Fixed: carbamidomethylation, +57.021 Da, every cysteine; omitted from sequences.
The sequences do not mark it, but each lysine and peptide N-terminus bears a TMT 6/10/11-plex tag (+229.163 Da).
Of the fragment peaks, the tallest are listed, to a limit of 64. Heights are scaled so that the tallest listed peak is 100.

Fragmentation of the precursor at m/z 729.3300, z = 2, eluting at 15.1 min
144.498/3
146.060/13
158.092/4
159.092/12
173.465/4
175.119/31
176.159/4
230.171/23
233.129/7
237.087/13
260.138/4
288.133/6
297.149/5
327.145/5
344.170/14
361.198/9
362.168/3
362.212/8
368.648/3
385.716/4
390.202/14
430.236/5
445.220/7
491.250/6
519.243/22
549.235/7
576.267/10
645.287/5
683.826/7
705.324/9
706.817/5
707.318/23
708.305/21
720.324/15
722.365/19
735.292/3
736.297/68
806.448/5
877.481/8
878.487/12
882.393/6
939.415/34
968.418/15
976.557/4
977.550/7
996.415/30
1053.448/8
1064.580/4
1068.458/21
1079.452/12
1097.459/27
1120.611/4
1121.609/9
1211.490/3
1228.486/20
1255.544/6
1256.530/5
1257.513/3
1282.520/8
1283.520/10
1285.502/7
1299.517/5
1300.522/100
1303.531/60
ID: CEGCPYTWR
Probability: 99%
Other possibilities: none
Precursor mass error: +1.6 ppm
Explained intensity: 50%
Source protein: Uncharacterized protein (CHLRE_02g077850v5, A0A2K3E0A7)
Order taken from the database: P5-Y6
Fragment matches:
y1-NH3	158.092
imm W	159.092
y1	175.119
cleaved tag	230.171
int. TW-CO	260.138
int. TW	288.133
y2-NH3	344.170
y2	361.198
b1	390.202
y3-NH3	445.220
a2	491.250
b2	519.243
b3	576.267
a4	708.305
precursor-H2O++	720.324
y5	722.365
b4	736.297
y6	882.393
y7	939.415
a6	968.418
b6	996.415
y8	1068.458
b7-H2O	1079.452
b7	1097.459

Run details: The sample under study is from Chlamydomonas reinhardtii. Sample conditions: material: extracellular vesicles from culture medium. The protease here was trypsin. MS2 spectra: HCD, acquired on Orbitrap Fusion.